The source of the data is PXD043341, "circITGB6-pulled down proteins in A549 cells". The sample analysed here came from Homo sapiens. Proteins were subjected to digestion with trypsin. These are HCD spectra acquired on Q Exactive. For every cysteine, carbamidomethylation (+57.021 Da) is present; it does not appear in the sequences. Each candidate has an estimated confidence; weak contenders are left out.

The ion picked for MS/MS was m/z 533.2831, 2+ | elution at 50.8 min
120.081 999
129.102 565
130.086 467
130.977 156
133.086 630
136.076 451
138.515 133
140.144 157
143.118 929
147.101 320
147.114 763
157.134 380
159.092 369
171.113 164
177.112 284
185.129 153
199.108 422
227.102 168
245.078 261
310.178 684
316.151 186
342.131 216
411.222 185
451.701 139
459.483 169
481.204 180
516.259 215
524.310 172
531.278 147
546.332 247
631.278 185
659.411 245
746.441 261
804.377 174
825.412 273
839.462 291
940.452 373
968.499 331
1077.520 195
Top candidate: PEDTVITYK
Reliability: fairly confident, 90%
Formula: C48H76N10O17
Mass error: +11.9 ppm
Backbone bonds with an ion: 7 of 8
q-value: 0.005
Protein match: Complement decay-accelerating factor (CD55, P08174)
Neutral mass: 1064.552 Da
Specificity: one end was not made by the enzyme
Fragment annotation: y1-H2O 129.10 | y1-NH3 130.09 | imm(Y) 136.08 | y1 147.11 | a2 199.11 | b2 227.10 | y2 310.18 | internal DTV 316.15 | b3 342.13 | y3 411.22 | y4 524.31 | y7 839.46 | y8 968.50